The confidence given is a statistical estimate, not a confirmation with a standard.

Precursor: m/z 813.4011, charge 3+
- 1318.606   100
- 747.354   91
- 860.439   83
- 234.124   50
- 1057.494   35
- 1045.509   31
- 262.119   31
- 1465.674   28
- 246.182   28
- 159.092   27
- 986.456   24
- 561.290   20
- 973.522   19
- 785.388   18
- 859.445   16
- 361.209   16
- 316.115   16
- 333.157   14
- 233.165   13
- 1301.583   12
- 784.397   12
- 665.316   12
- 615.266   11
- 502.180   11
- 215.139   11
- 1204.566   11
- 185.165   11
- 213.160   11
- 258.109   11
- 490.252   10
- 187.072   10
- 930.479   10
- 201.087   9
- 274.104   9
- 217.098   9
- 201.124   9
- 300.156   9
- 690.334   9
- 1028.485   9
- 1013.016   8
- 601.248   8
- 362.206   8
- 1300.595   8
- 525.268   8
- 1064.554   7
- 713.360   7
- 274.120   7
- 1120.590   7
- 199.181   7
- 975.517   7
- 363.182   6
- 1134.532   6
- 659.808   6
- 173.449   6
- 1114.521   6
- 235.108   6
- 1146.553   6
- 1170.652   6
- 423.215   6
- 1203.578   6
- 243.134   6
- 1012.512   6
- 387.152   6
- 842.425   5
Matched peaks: 246.182 is y2 | 361.209 is y3 | 490.252 is y4 | 561.290 is y5 | 690.334 is y6 | 747.354 is y7 | 860.439 is y8 | 973.522 is y9 | 1120.590 is y10 | 262.119 is b2 | 333.157 is b3 | 859.445 is b8 | 930.479 is b9 | 1045.509 is b10 | 1146.553 is b11 | 1203.578 is b12 | 1318.606 is b13 | 659.808 is b13 2+ | 1465.674 is b14 | 842.425 is b8-NH3 | 1028.485 is b10-NH3 | 1300.595 is b13-H2O | 1301.583 is b13-NH3 | 234.124 is a2 | 187.072 is AD internal | 201.087 is AE internal | 258.109 is GEA internal | 274.104 is DTG internal | 300.156 is LGE internal | 316.115 is EAD internal | 387.152 is AEAD internal
Proposed sequence: NFAGLRAEADTGDFILGEAEDVK [99%]
Chemical formula: C106H164N28O38
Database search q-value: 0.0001
Order not fixed by the main ion series: N1-F2, G4-E8, V22-K23

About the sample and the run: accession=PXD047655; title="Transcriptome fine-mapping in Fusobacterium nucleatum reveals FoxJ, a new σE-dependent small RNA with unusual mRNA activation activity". The material is from Fusobacterium nucleatum subsp. nucleatum ATCC 23726. Sample conditions: strain: ATCC 23726; material: cells; genome: NZ_CP028109.1. Proteins were cut into peptides with trypsin. Note that the data were acquired on Orbitrap Fusion with HCD fragmentation.